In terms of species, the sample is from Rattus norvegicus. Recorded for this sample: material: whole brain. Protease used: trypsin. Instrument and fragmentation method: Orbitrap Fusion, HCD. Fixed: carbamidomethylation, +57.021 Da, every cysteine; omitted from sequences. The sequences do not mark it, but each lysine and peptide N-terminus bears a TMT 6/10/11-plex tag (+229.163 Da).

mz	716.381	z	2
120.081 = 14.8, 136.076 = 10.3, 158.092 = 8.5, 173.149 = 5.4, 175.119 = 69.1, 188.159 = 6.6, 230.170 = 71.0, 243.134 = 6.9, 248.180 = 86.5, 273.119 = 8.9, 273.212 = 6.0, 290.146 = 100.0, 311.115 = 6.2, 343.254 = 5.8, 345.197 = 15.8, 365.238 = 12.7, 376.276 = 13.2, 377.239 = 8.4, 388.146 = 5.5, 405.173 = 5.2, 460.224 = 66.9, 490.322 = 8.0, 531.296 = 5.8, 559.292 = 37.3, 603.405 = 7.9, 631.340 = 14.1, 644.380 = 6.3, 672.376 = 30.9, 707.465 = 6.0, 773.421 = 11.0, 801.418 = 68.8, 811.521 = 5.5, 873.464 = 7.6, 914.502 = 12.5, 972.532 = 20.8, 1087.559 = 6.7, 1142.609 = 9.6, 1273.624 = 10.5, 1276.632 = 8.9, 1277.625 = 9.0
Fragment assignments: 175.119 is y1 +R, 290.146 is y2 +D, 405.173 is y3 +D, 631.340 is y5 +IL, 873.464 is y7 +LE, 972.532 is y8 +V, 1087.559 is y9 +D, 345.197 is b1 +D, 460.224 is b2 +D, 559.292 is b3 +V, 672.376 is b4 +L, 801.418 is b5 +E, 914.502 is b6 +I, 1142.609 is b8 +LD, 158.092 is y1-NH3, 273.119 is y2-NH3, 388.146 is y3-NH3, 531.296 is a3, 644.380 is a4, 773.421 is a5, 243.134 is internal LE, 230.170 is tag ion
Hits: {"DDVLEILDDR": 0.99}
Elemental formula: C58[13C]4H103N14[15N]O23; Calculated monoisotopic mass: 1430.7456 Da; Bonds covered: 9 of 9; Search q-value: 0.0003; Precursor neutral mass: 1430.747 Da; Residues the ladder does not order: none